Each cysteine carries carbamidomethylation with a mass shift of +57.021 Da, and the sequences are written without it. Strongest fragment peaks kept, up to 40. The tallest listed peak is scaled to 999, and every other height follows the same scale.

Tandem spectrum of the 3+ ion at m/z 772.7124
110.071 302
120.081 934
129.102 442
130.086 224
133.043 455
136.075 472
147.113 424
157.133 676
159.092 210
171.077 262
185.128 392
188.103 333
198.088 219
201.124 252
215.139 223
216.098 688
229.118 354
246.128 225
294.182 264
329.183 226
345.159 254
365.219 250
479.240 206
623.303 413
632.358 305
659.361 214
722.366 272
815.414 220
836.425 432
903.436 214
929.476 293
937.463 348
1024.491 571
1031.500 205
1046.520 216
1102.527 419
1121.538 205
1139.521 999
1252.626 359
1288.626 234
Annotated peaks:
120.081  imm F
129.102  y1-H2O
130.086  y1-NH3
147.113  y1
188.103  a2
198.088  b2-H2O
201.124  internal-LS
215.139  internal-TL
216.098  b2
229.118  internal-LD
294.182  y2
329.183  b3
365.219  y3
623.303  y5
722.366  y6
836.425  y7
937.463  y8
1024.491  y9
1046.520  b10-H2O
1139.521  y10
1252.626  y11
Assignment: NTLSFLETSALDSTNVEEAFK (0.99)
Formula: C101H158N24O38
Calculated mass: 2315.1169 Da
Precursor error: -0.7 ppm
Bond coverage: 12 of 20
Neutral mass: 2315.115 Da
Probable second peptide in the scan: ALCLDLLDLSVAQNTFEQHK (3+), giving b2 185.128, b3 345.159, y7 903.436, y9 1102.527, y11 1288.626

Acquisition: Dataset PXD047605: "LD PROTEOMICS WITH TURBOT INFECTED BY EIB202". This one is from Scophthalmus maximus. Sample details: material: liver lipid droplets; time: 48 hours post-injection; treatment: PBS injection (control). The proteins had been digested by trypsin. How were the spectra acquired? On Q Exactive HF, using HCD.